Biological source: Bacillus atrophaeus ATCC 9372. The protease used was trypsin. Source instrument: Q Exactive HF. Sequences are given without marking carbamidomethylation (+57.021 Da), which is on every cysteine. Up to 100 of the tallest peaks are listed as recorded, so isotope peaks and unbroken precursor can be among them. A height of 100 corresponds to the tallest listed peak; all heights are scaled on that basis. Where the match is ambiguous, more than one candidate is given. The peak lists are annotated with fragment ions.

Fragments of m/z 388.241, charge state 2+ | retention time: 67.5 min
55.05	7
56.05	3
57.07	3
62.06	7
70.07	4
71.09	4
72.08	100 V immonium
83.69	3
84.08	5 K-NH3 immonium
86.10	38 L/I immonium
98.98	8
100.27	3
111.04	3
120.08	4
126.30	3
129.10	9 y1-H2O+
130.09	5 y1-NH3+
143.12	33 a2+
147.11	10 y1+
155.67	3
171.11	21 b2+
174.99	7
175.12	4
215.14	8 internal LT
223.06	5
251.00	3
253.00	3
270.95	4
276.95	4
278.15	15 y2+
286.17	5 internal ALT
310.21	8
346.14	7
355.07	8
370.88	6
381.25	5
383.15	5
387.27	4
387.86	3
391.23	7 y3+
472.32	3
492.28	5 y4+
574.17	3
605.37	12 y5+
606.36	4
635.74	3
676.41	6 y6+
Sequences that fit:
1. VALTLMK (confidence 99%)
Calculated monoisotopic mass: 774.4673 Da
Intensity explained: 66%
Source protein: Quaternary amine transport ATP-binding protein (BATR1942_20135, A0ABM5M468)
Position in protein: 299-305
Residues the ladder does not order: none